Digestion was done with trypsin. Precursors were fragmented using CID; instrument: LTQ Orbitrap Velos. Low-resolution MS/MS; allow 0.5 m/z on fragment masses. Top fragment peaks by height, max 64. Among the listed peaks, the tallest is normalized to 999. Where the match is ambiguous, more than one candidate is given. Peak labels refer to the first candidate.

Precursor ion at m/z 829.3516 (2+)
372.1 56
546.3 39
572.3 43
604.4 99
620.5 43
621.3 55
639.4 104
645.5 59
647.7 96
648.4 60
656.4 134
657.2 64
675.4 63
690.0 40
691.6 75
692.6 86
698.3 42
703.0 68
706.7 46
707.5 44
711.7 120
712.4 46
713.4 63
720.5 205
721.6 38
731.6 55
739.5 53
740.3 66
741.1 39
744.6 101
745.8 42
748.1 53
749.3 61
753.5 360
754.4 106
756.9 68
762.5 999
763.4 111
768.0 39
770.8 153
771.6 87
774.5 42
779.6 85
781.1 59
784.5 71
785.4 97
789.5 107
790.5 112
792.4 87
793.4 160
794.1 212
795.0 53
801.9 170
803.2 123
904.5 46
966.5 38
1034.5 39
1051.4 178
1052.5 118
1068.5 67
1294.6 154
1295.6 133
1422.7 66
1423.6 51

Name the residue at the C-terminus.
That is valine (V).

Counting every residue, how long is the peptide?
It contains 13 residues.

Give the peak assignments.
- 572.3: y4-H2O
- 604.4: b5-NH3
- 621.3: b5
- 656.4: b10 2+
- 675.4: b6-NH3
- 692.6: b6
- 770.8: b12 2+
- 789.5: b7-H2O
- 790.5: b7-NH3
- 904.5: b8-NH3
- 966.5: y7
- 1051.4: b9-NH3
- 1052.5: b9-NH3 isotope
- 1068.5: b9
- 1294.6: b10-NH3
- 1295.6: b10-NH3 isotope

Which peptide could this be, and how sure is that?
QNHLQADNFY[+79.9663]QTV - 0.99

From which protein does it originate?
Cysteine-rich motor neuron 1 protein (CRIM1, Q9NZV1), residues 1024 to 1036.

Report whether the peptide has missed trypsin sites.
No missed sites.

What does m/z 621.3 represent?
The annotation at m/z 621.3 is b5, which stands for the first 5 residues (QNHLQ), charge 1+.